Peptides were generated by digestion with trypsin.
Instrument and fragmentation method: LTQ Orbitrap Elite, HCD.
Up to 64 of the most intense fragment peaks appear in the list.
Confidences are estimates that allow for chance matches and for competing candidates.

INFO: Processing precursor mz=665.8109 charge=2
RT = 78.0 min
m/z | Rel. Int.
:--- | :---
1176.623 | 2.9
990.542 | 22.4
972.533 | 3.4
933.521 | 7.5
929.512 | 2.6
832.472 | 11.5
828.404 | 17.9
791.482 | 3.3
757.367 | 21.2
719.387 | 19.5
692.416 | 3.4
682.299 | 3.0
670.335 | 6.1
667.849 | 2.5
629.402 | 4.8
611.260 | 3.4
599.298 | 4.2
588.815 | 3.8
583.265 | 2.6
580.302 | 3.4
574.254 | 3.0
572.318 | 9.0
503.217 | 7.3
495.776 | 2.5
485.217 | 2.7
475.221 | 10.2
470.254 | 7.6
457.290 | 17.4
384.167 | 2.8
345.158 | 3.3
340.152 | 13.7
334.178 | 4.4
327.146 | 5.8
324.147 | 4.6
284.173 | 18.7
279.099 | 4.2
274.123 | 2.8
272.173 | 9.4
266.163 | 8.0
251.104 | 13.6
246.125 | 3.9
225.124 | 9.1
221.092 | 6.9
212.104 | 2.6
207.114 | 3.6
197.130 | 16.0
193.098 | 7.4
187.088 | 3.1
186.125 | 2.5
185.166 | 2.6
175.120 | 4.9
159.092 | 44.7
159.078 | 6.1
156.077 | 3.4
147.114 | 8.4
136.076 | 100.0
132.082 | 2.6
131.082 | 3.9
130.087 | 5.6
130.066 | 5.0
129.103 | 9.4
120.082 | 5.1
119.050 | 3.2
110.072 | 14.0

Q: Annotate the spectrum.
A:
| m/z | ion |
|---|---|
| 147.114 | y1 +K |
| 284.173 | y2 +H |
| 470.254 | y3 +W |
| 599.298 | y4 +E |
| 670.335 | y5 +A |
| 757.367 | y6 +S |
| 828.404 | y7 +A |
| 225.124 | b2 +[Gln->pyro-Glu]-QI |
| 340.152 | b3 +D |
| 503.217 | b4 +Y |
| 574.254 | b5 +A |
| 129.103 | y1-H2O |
| 130.087 | y1-NH3 |
| 266.163 | y2-H2O |
| 207.114 | b2-H2O |
| 197.130 | a2 |
| 475.221 | a4 |
| 131.082 | AS-CO internal |
| 159.078 | AS internal |
| 251.104 | DY-CO internal |
| 279.099 | DY internal |
| 324.147 | WH internal |
| 110.072 | immonium H |
| 136.076 | immonium Y |
| 159.092 | immonium W |

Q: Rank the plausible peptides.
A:
- [Gln->pyro-Glu]-QIDYASAEWHK - 99%

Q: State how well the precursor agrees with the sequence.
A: +6.2 ppm, based on a calculated m/z of 665.8068.

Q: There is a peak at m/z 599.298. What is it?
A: The peak at m/z 599.298 is y4: the last 4 residues (EWHK), charge 1+.